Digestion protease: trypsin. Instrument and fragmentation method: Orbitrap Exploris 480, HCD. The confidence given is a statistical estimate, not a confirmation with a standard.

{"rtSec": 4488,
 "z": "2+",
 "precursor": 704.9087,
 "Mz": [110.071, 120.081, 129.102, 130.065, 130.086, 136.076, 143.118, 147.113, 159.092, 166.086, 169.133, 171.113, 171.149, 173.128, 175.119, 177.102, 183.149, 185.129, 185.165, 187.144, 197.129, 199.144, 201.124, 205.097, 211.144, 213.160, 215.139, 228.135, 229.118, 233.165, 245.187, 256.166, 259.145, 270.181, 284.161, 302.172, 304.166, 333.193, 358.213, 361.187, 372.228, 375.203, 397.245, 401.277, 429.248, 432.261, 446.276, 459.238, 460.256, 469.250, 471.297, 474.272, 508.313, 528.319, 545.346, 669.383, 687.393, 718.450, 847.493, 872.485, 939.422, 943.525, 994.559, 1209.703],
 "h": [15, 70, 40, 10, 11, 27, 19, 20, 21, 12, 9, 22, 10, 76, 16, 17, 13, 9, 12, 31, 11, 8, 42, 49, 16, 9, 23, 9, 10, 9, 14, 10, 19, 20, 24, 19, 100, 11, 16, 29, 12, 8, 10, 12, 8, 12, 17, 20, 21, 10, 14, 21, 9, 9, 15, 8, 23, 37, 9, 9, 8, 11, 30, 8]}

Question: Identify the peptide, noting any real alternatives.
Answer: SITLFEPLFITK
Posterior probability: 0.99

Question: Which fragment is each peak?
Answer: {"y1": 147.113, "y4": 508.313, "y6": 718.450, "y7": 847.493, "y8": 994.559, "b2": 201.124, "b3": 302.172, "y1-H2O": 129.102, "y1-NH3": 130.086, "b3-H2O": 284.161, "b4-H2O": 397.245, "a2": 173.128, "internal PLF": 358.213, "internal PLFI": 471.297, "immonium F": 120.081}

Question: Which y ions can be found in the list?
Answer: y1, y4, y6, y7 and y8.

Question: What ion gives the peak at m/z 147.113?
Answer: At m/z 147.113: y1, corresponding to the last residue (K), charge 1+.

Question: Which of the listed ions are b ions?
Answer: b2 and b3.

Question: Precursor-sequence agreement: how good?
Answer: Calculated m/z: 704.9080; error: +1.1 ppm.